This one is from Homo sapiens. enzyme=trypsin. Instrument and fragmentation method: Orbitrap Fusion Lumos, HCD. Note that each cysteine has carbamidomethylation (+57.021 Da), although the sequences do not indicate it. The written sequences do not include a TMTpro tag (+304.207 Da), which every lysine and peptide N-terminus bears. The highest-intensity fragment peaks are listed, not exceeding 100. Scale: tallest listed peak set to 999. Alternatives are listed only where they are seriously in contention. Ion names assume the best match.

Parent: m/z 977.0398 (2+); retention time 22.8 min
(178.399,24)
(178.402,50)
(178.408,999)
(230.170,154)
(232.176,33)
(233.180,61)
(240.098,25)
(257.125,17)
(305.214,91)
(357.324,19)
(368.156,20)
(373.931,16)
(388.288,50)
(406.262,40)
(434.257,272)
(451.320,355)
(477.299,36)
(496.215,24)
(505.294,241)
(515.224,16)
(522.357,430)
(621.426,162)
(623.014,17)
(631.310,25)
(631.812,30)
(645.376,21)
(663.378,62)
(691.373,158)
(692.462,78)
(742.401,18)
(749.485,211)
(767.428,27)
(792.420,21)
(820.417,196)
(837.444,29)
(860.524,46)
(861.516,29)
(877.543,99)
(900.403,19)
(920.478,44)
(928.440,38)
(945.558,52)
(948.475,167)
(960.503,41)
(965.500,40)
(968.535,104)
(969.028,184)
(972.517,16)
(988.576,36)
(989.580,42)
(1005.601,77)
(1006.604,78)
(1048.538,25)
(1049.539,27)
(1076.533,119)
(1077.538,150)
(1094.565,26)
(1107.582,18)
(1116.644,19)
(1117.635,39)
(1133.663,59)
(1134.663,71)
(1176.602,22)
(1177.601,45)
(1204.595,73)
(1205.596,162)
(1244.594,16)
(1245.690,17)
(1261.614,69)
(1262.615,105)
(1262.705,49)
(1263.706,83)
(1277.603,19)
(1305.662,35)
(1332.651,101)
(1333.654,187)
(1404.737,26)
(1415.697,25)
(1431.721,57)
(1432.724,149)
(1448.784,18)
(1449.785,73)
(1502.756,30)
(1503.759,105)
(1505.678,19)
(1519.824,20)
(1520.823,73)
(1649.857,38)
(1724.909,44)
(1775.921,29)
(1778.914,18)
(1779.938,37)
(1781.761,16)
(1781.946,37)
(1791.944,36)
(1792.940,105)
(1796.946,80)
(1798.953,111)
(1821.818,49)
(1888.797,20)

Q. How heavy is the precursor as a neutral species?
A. That works out to 1952.065 Da: (m/z − 1.00728) × 2.

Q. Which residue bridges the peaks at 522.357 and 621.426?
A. A gap of 99.069 fits valine (V), residue mass 99.068.

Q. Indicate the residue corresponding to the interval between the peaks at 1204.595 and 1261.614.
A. Delta = 57.019; match: glycine (G) (residue mass 57.021).

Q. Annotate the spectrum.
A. 451.320: y1 +K, 522.357: y2 +A, 621.426: y3 +V, 692.462: y4 +A, 749.485: y5 +G, 877.543: y6 +Q, 1005.601: y7 +Q, 1133.663: y8 +Q, 1262.705: y9 +E, 1448.784: y10 +W, 1519.824: y11 +A, 434.257: b1 +E, 505.294: b2 +A, 691.373: b3 +W, 820.417: b4 +E, 948.475: b5 +Q, 1076.533: b6 +Q, 1204.595: b7 +Q, 1261.614: b8 +G, 1332.651: b9 +A, 1431.721: b10 +V, 1502.756: b11 +A, 860.524: y6-NH3, 988.576: y7-NH3, 1244.594: b8-NH3, 406.262: a1, 477.299: a2, 663.378: a3, 792.420: a4, 920.478: a5, 1048.538: a6, 1176.602: a7, 257.125: internal QQ, 515.224: internal AWEQ, 305.214: intact tag, 989.580: y7-NH3 M+1, 1006.604: y7 M+1, 1049.539: a6 M+1, 1077.538: b6 M+1, 1134.663: y8 M+1, 1262.615: b8 M+1

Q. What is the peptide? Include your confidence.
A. EAWEQQQGAVAK, 99%

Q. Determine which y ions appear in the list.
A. y1, y2, y3, y4, y5, y6, y7, y8, y9, y10 and y11.

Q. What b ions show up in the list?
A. b1, b2, b3, b4, b5, b6, b7, b8, b9, b10 and b11.

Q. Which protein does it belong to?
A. Nucleolar protein 9 (NOP9, Q86U38), residues 614 to 625.

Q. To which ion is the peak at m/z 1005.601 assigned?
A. The peak at m/z 1005.601 comes from y7, that is, the last 7 residues (QQGAVAK), charge 1+.